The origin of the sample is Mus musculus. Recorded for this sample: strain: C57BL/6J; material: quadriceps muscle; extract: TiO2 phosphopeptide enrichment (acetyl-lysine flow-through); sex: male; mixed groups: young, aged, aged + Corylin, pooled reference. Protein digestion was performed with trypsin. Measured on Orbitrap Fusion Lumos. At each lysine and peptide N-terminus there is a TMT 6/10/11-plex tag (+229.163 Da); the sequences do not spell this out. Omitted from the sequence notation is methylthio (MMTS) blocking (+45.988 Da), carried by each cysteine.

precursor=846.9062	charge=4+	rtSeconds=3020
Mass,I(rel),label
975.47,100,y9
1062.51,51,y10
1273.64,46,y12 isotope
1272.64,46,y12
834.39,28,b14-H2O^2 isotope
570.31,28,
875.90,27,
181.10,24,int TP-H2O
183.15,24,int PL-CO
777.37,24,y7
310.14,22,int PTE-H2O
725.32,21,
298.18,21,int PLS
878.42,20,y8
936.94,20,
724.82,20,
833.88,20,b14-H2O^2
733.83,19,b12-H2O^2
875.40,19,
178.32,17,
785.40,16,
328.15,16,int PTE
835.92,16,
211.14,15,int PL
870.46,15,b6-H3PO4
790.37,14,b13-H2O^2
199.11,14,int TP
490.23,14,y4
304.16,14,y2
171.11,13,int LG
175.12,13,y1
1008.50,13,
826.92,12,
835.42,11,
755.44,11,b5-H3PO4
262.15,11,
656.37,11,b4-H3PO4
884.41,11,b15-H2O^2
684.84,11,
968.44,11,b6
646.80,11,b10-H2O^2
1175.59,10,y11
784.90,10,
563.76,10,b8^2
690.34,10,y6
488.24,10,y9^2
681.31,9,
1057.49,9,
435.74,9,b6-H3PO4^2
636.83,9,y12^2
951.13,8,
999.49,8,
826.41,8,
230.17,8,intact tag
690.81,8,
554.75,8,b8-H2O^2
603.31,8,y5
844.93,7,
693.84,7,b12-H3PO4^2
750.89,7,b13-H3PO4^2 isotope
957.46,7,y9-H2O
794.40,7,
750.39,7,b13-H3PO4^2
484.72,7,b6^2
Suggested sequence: RSNS[+79.9663]VDTGPSSSLSTPTEPLSPTSSLGEER (prob. 65%); else RS[+79.9663]NSVDTGPSSSLSTPTEPLSPTSSLGEER (prob. 30%)
Taxon: Mus musculus
Observed mass: 3383.596 Da